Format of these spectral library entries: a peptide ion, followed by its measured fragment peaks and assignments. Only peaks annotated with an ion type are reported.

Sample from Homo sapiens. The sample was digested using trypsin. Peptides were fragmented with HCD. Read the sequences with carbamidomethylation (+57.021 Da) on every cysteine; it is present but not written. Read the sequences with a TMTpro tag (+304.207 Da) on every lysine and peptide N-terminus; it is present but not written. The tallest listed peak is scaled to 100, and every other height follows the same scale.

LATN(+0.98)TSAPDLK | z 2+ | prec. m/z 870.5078
213.088 8 PD internal
305.216 65 whole tag
390.306 32 a1+
418.300 82 b1+
451.321 73 y1+
489.337 54 b2+
564.404 72 y2+
590.384 26 b3+
677.413 9 a4+
705.411 77 b4+
776.486 100 y4+
806.459 16 b5+
847.521 19 y5+
875.476 14 b6-H2O+
893.490 15 b6+
934.552 9 y6+
946.511 10 b7-H2O+
964.527 30 b7+
1035.603 35 y7+
1176.606 12 b9+
Confidence: 99%

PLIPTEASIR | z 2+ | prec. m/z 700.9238
158.092 9 y1-NH3+
175.119 52 y1+
271.176 7 y2-NH3+
288.203 6 y2+
305.215 29 whole tag
310.139 9 PTE-H2O internal
328.150 11 PTE internal
358.205 4 y3-NH3+
375.234 6 y3+
399.187 16 PTEA internal
446.272 47 y4+
486.219 9 PTEAS internal
487.357 26 a2+
515.352 77 b2+
575.315 6 y5+
599.301 6 PTEASI internal
600.441 22 a3+
628.435 96 b3+
756.387 26 y7-NH3+
773.413 100 y7+
886.497 22 y8+
955.579 5 b6+
999.581 11 y9+
1113.646 5 b8+
Confidence: 99%

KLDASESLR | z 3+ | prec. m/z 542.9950
112.087 6 imm(R-NH3)
158.092 12 y1-NH3+
175.119 51 y1+
271.176 6 y2-NH3+
288.204 5 y2+
305.216 6 whole tag
369.263 8 b1++
375.235 25 y3+
483.318 20 b3++
518.837 8 b4++
562.355 7 b5++
591.309 8 y5+
626.874 17 b6++
661.382 6 b7-H2O++
661.884 9 b7-NH3++
662.344 100 y6+
670.390 12 b7++
760.348 4 y7-NH3+
777.372 14 y7+
890.455 18 y8+
Confidence: 99%

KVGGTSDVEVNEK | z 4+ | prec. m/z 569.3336
201.123 2 VE-CO internal
214.119 2 VN internal
216.098 3 GGT internal
226.082 3 NE-H2O internal
229.118 2 VE internal
244.093 2 NE internal
281.680 3 y2-H2O++
305.215 7 whole tag
369.263 5 b1++
418.797 7 b2++
447.307 5 b3++
451.320 31 y1+
475.818 8 b4++
517.335 2 b5-H2O++
526.341 8 b5++
560.852 3 b6-H2O++
562.352 4 y2-H2O+
580.361 14 y2+
618.365 4 b7-H2O++
627.370 100 b7++
676.401 3 y3-H2O+
676.905 25 b8++
694.405 22 y3+
741.426 38 b9++
776.453 4 y4-NH3+
793.471 4 y4+
Confidence: 99%